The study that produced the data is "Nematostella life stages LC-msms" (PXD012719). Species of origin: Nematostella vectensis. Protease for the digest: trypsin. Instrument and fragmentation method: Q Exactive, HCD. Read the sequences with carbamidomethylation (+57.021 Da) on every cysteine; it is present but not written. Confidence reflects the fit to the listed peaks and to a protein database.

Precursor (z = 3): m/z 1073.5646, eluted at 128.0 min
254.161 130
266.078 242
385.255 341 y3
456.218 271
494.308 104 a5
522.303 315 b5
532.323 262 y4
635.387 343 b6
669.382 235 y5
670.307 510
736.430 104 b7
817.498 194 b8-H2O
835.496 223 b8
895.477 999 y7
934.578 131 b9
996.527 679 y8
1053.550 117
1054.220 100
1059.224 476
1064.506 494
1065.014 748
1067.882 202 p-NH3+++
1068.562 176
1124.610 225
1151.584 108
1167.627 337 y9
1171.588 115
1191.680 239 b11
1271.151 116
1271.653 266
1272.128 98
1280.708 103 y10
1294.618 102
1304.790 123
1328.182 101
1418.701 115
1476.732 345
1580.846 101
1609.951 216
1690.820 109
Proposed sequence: VTLAHLTVVQELCDMDLLK[Carbamyl]TPEHFPIR (90%)
Modifications: carbamylation on K19
Calculated mass: 3217.6628 Da
Precursor mass error: +2.9 ppm
Share of listed intensity explained: 47%
Cleavages seen: 13 of 26
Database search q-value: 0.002
From protein: Vitellogenin (NEMVEDRAFT_v1g205229, A7S177)
Residues: 487-513
Observed mass: 3217.672 Da
Order taken from the database: V1-H5, Q10-E11, L12-L17, P21-E22, P25-R27